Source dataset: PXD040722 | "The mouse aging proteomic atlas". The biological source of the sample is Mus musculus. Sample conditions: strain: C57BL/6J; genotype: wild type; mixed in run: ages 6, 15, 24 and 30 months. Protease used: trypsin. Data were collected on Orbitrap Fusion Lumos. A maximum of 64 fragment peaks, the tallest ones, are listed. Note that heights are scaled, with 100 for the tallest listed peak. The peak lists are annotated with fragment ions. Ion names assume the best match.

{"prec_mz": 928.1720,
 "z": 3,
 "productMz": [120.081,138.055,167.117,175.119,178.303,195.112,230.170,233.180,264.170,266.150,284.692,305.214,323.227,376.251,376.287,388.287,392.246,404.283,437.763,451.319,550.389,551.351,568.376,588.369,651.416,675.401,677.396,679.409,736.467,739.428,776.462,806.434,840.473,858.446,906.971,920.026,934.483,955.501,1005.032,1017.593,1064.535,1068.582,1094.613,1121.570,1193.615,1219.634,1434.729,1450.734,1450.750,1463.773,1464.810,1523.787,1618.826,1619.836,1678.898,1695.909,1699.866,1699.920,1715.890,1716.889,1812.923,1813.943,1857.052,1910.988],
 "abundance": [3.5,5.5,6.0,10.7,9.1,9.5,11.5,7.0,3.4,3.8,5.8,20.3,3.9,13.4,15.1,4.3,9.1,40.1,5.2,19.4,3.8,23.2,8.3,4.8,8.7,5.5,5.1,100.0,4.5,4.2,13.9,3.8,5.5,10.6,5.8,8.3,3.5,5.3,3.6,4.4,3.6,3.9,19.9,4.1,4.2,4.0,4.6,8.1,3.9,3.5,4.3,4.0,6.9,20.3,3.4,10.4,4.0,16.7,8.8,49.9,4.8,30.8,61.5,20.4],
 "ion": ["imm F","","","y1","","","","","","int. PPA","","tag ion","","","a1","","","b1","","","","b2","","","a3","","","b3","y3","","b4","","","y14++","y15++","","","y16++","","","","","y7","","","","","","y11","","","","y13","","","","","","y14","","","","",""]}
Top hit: (+304.21)-VFQPPPPPPAPSGDGATEK(+304.21)ER
Confidence in the match: 99%
PTMs: a TMTpro tag on the N-terminus and a TMTpro tag on K19
Molecular formula: C113[13C]14H198N28[15N]4O37
Error: -0.2 ppm
Cleavages seen: 12 of 20
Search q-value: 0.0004